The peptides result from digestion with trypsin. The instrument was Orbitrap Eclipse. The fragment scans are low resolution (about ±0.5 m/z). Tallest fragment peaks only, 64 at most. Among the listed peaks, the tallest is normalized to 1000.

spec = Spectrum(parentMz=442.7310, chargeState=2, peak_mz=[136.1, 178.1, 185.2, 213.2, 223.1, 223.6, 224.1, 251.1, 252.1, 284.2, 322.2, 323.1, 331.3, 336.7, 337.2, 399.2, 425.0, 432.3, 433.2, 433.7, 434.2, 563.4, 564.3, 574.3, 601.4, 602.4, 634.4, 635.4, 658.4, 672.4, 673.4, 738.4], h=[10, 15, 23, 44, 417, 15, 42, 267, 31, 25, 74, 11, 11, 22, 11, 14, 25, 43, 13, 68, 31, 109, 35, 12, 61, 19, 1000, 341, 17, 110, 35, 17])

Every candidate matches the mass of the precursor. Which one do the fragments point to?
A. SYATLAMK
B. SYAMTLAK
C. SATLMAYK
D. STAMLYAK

Which one? B, SYAMTLAK. A count of matched b and y ions gives 6 for A, 8 for B, 2 for C and 2 for D.

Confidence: firm, 99%
Peak identities:
  136.1 imm. Y
  223.1 a2
  251.1 b2
  322.2 b3
  331.3 y3
  432.3 y4
  433.2 y4 isotope
  433.7 p-H2O^2+
  563.4 y5
  564.3 y5 isotope
  634.4 y6
  635.4 y6 isotope
  738.4 b7